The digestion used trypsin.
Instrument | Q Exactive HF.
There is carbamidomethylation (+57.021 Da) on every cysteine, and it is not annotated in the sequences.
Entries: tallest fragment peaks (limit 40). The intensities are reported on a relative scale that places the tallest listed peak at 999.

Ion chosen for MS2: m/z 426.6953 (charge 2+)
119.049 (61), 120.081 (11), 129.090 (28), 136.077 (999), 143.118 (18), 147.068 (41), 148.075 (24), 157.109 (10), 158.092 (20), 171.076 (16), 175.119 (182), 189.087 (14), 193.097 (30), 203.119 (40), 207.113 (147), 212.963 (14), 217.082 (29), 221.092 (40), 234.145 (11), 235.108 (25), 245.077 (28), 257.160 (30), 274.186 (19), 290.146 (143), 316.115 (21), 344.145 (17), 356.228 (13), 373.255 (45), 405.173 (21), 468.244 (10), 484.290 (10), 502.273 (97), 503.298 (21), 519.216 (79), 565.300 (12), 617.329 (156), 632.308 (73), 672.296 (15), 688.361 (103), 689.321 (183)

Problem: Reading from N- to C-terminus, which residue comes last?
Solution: Arginine [R].

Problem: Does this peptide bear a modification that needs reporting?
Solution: The answer is no.

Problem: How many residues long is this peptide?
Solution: 7 residues.

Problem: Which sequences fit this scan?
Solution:
1. YGLNDDR | 0.99

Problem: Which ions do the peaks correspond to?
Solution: 136.077 is immonium Y, 157.109 is y1-H2O, 158.092 is y1-NH3, 175.119 is y1, 193.097 is a2, 221.092 is b2, 290.146 is y2, 405.173 is y3, 519.216 is y4, 672.296 is y6-NH3, 689.321 is y6